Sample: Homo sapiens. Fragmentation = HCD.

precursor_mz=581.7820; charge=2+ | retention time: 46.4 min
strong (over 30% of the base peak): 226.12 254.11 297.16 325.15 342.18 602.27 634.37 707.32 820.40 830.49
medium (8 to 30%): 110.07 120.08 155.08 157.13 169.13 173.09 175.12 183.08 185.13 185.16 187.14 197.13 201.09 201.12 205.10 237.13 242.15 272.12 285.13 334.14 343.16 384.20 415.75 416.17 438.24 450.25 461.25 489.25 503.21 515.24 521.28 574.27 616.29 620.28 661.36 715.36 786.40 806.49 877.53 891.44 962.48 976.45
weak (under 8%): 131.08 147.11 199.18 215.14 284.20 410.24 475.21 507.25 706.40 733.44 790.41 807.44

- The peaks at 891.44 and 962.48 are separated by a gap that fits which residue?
  The gap amounts to 71.04; the matching residue is alanine (A) at residue mass 71.04.

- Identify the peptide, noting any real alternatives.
  EAAALSMFHVS
P(correct): 99%

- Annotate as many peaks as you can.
  342.18	y3
489.25	y4
620.28	y5
707.32	y6
820.40	y7
891.44	y8
962.48	y9
201.09	b2
272.12	b3
343.16	b4
602.27	y5-H2O
183.08	b2-H2O
254.11	b3-H2O
325.15	b4-H2O
438.24	b5-H2O
173.09	a2
157.13	int(AL-CO)
185.13	int(AL)
201.12	int(LS)
237.13	int(HV)
285.13	int(FH)
384.20	int(FHV)
416.17	int(MFH)
503.21	int(SMFH)
515.24	int(MFHV)
110.07	immonium H
120.08	immonium F

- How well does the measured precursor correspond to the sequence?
  We calculate m/z 581.7817, so the error is +0.5 ppm.